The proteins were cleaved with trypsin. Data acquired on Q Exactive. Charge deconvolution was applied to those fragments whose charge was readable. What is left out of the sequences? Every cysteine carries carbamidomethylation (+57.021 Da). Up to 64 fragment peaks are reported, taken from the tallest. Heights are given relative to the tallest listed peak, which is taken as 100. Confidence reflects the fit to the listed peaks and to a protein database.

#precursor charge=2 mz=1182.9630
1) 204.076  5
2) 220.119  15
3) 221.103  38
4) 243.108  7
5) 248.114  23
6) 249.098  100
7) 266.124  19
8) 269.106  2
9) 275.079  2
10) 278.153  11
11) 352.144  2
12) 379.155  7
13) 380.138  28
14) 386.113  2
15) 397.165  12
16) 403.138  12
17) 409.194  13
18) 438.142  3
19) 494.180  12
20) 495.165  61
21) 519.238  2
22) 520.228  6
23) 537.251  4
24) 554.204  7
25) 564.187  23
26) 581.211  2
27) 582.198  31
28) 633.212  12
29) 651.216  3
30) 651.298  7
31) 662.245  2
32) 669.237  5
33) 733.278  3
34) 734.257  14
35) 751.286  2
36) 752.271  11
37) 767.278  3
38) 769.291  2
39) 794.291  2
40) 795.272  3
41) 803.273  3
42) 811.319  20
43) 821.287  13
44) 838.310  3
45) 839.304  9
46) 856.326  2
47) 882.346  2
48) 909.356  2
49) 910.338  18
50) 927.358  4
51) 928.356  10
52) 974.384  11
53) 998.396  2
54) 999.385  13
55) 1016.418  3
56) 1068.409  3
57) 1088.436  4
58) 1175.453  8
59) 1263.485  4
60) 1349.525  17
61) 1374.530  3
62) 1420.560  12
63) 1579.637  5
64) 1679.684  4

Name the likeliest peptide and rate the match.
  QHMDSSTSAASSSNYCNQMMK, probability 0.99

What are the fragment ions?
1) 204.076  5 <n/a>
2) 220.119  15 <n/a>
3) 221.103  38 <n/a>
4) 243.108  7 <NQ internal>
5) 248.114  23 <b2-18>
6) 249.098  100 <b2-17>
7) 266.124  19 <b2>
8) 269.106  2 <HM internal>
9) 275.079  2 <CN internal>
10) 278.153  11 <y2>
11) 352.144  2 <n/a>
12) 379.155  7 <b3-18>
13) 380.138  28 <b3-17>
14) 386.113  2 <n/a>
15) 397.165  12 <b3>
16) 403.138  12 <CNQ internal>
17) 409.194  13 <y3>
18) 438.142  3 <NYC internal>
19) 494.180  12 <b4-18>
20) 495.165  61 <b4-17>
21) 519.238  2 <y4-18>
22) 520.228  6 <y4-17>
23) 537.251  4 <y4>
24) 554.204  7 <n/a>
25) 564.187  23 <n/a>
26) 581.211  2 <b5-18>
27) 582.198  31 <b5-17>
28) 633.212  12 <n/a>
29) 651.216  3 <n/a>
30) 651.298  7 <y5>
31) 662.245  2 <n/a>
32) 669.237  5 <b6-17>
33) 733.278  3 <n/a>
34) 734.257  14 <n/a>
35) 751.286  2 <n/a>
36) 752.271  11 <n/a>
37) 767.278  3 <n/a>
38) 769.291  2 <b7-18>
39) 794.291  2 <y6-17>
40) 795.272  3 <n/a>
41) 803.273  3 <n/a>
42) 811.319  20 <y6>
43) 821.287  13 <n/a>
44) 838.310  3 <n/a>
45) 839.304  9 <n/a>
46) 856.326  2 <b8-18>
47) 882.346  2 <n/a>
48) 909.356  2 <n/a>
49) 910.338  18 <n/a>
50) 927.358  4 <b9-18>
51) 928.356  10 <b9-17>
52) 974.384  11 <y7>
53) 998.396  2 <b10-18>
54) 999.385  13 <b10-17>
55) 1016.418  3 <b10>
56) 1068.409  3 <n/a>
57) 1088.436  4 <y8>
58) 1175.453  8 <y9>
59) 1263.485  4 <n/a>
60) 1349.525  17 <y11>
61) 1374.530  3 <b14-17>
62) 1420.560  12 <y12>
63) 1579.637  5 <n/a>
64) 1679.684  4 <y15>

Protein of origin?
Ribonuclease pancreatic (RNASE1, P61823, Bos taurus), residues 37 to 57.